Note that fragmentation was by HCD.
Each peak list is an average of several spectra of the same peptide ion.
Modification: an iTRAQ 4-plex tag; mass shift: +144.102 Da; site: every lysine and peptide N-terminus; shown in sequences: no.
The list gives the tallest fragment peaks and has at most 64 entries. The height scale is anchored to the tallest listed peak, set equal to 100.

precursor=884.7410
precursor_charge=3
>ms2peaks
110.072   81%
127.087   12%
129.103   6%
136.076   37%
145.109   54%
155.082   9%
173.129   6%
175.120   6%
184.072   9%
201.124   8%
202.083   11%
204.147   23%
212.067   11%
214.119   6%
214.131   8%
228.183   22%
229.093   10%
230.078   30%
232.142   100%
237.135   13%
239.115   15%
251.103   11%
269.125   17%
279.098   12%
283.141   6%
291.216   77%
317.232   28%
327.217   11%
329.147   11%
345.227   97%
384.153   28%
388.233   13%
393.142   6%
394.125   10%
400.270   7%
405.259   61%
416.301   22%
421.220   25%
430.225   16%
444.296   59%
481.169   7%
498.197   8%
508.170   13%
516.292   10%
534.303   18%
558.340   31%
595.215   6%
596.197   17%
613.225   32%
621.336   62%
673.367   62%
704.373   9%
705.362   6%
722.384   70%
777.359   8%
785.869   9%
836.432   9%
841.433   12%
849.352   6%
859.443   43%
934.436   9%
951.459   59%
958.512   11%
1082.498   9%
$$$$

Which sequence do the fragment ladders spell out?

At charge 3+, a precursor m/z of 884.7410 gives a neutral mass of 2651.201 Da.

Starting from water plus a proton (19.018), the y series reads from the C-terminus:
y1 291.216: +272.198 = K(+144.10)
y2 405.259: +114.043 = N
y3 534.303: +129.044 = E
y4 621.336: +87.033 = S
y5 722.384: +101.048 = T
y6 859.443: +137.059 = H
y7 958.512: +99.069 = V
Last y ion to whole peptide (MH+): 1693.70 = an unread stretch

From a start of one proton (1.007), the b ions read from the N-terminal end:
b1 232.142: +231.135 = S with the terminal +144.10
b2 345.227: +113.085 = L/I
b3 444.296: +99.069 = V
b4 558.340: +114.044 = N
b5 673.367: +115.027 = D
b6 836.432: +163.065 = Y
b7 951.459: +115.027 = D
b8 1082.498: +131.039 = M

From b 1082.498, y 958.512 and the neutral mass: 612.21 = an unread stretch

Partial sequence: SLVNDYDM{612.21}VHTSENK. Any L could be I.

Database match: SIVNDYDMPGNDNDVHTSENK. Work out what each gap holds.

PGNDND accounts for the 612.21 gap (calc. 612.214).
Whole peptide: calculated 2651.201 Da, measured 2651.201.

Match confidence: almost certain, 99%
Explained peaks: 110.072 is immonium H, 127.087 is internal PG-CO, 136.076 is immonium Y, 145.109 is tag ion, 155.082 is internal PG, 202.083 is internal ND-CO, 204.147 is a1, 214.119 is internal VN, 230.078 is internal ND, 232.142 is b1, 237.135 is internal VH, 239.115 is internal HT, 251.103 is internal DY-CO, 269.125 is internal PGN, 279.098 is internal DY, 291.216 is y1, 317.232 is a2, 327.217 is b2-H2O, 329.147 is internal VND, 345.227 is b2, 384.153 is internal PGND, 388.233 is y2-NH3, 393.142 is internal NDY, 394.125 is internal DYD, 405.259 is y2, 416.301 is a3, 421.220 is y6-H2O 2+, 430.225 is y6 2+, 444.296 is b3, 498.197 is internal PGNDN, 508.170 is internal NDYD, 516.292 is y3-H2O, 534.303 is y3, 558.340 is b4, 613.225 is internal PGNDND, 621.336 is y4, 673.367 is b5, 704.373 is y5-H2O, 705.362 is y5-NH3, 722.384 is y5, 777.359 is y13-NH3 2+, 785.869 is y13 2+, 836.432 is b6, 841.433 is y6-H2O, 859.443 is y6, 934.436 is b7-NH3, 951.459 is b7, 958.512 is y7, 1082.498 is b8